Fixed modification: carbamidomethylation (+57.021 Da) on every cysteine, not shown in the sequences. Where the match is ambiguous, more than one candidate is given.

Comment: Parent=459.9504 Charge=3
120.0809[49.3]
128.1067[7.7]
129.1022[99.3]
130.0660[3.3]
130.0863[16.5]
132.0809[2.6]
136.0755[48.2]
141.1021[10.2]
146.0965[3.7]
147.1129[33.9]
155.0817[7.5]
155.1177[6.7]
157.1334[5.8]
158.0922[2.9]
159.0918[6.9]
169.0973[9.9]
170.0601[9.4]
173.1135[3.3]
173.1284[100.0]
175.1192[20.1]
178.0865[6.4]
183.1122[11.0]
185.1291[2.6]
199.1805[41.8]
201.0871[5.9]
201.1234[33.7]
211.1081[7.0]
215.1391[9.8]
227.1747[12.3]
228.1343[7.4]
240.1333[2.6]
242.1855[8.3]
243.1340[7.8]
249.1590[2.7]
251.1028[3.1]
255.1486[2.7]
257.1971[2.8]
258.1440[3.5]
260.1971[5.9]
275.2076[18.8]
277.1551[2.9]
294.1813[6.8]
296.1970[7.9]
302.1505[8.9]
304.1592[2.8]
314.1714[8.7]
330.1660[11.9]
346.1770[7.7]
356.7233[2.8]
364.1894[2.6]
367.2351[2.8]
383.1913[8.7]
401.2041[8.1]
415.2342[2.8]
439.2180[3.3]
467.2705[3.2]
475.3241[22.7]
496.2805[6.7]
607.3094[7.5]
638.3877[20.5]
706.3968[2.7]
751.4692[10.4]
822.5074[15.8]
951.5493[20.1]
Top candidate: ILSLEALYSLKK (confidence 99%)
Mods: none
Calculated mass: 1376.8279 Da
Intensity explained: 49%
Backbone bonds with an ion: 8 of 11
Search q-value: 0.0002
From protein: ParB/Sulfiredoxin domain-containing protein (TDE_1418, Q73MT9)
Position in protein: 394-405
Protein's organism: Treponema denticola
Precursor neutral mass: 1376.829 Da
Residues whose order the peaks leave open: S3-L4, S9-L10
Marked peaks:
y1-H2O	129.1022
Y immonium	136.0755
a2	199.1805
y1	147.1129
y4	475.3241
y5	638.3877
y8	951.5493
y2	275.2076
y1-NH3	130.0863
y7	822.5074
b2	227.1747
internal-SLE	330.1660
y6	751.4692
internal-LEA	314.1714
internal-SLEA	401.2041
b3-H2O	296.1970
internal-LYS-H2O	346.1770
y8-H2O 2+	467.2705
y2-H2O	257.1971
y6-H2O 2+	367.2351
internal-LYS	364.1894

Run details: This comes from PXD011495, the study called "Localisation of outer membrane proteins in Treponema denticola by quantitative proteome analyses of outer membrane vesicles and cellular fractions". In terms of species, the sample is from Treponema denticola ATCC 35405. Sample conditions: strain: ATCC 35405. Protease used: trypsin. Instrument of acquisition: Q Exactive.